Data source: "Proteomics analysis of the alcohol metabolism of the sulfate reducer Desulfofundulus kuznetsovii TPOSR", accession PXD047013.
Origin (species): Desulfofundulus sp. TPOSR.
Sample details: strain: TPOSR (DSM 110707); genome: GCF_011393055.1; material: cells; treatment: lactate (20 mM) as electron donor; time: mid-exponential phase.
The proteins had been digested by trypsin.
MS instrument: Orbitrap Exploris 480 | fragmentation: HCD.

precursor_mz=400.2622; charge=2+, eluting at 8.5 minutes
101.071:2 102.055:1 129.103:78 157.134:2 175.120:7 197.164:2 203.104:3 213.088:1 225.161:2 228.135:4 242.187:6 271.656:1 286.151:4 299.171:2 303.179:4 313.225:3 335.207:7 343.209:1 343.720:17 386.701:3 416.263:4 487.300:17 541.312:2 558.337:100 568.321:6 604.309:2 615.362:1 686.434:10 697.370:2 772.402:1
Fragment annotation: 175.120 (y(1) +R) | 303.179 (y(2) +Q) | 416.263 (y(3) +I) | 487.300 (y(4) +A) | 558.337 (y(5) +A) | 686.434 (y(6) +K) | 343.720 (y(6)++) | 242.187 (b(2) +LK) | 313.225 (b(3) +A) | 286.151 (y(2)-NH3) | 541.312 (y(5)-NH3) | 335.207 (y(6)-NH3++) | 225.161 (b(2)-NH3) | 101.071 (Imm-Q)
Rank 1: LKAAIQR (prob. 0.99)
Formula: C35H66N12O9; Theoretical neutral mass: 798.5076 Da; Matched intensity: 63%; Bond coverage: 6 of 6; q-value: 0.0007